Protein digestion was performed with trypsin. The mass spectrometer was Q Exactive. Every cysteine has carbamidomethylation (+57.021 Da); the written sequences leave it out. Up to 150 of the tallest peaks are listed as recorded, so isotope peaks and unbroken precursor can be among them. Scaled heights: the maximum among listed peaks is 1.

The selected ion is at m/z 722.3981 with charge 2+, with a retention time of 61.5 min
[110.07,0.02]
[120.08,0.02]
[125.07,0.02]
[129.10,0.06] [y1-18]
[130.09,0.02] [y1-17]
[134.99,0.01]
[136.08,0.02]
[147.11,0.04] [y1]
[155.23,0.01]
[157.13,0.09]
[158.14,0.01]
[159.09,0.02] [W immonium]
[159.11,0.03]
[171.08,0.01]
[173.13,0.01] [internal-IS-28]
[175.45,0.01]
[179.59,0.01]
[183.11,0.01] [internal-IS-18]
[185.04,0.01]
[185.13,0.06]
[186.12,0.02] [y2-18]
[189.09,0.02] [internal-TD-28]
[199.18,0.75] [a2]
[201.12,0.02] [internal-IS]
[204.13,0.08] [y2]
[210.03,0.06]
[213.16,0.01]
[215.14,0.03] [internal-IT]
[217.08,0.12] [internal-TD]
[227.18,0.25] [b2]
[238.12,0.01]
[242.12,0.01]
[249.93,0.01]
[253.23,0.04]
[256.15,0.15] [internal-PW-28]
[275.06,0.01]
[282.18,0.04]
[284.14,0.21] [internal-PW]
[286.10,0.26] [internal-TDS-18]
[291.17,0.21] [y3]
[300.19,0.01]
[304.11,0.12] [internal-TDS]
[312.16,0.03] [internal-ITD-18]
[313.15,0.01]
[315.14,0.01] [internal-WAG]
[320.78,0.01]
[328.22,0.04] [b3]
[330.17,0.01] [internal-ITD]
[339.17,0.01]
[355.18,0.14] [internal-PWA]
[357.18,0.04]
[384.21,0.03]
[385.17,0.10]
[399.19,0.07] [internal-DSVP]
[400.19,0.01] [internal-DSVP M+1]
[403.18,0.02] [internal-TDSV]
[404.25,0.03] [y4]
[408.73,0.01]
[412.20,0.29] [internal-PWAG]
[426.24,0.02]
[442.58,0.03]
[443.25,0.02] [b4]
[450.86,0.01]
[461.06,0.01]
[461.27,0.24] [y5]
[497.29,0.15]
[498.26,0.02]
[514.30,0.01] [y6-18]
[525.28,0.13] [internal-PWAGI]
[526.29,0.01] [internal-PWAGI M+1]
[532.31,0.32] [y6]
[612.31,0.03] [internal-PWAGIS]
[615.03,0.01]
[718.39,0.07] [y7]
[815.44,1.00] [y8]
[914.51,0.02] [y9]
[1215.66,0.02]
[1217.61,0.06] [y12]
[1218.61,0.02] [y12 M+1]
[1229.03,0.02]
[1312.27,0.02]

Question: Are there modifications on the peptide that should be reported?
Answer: No, nothing to report.

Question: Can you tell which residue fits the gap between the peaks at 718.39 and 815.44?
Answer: The difference is 97.05, which corresponds to proline (P), residue mass 97.05.

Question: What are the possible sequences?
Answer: LITDSVPWAGISGK (99%)

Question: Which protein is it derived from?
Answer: Membrane protein insertase YidC (yidC, A0AA87TFL3, Treponema medium), residues 255 to 268.

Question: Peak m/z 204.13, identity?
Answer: The identity of the m/z 204.13 peak is y2: the last 2 residues (GK), charge 1+.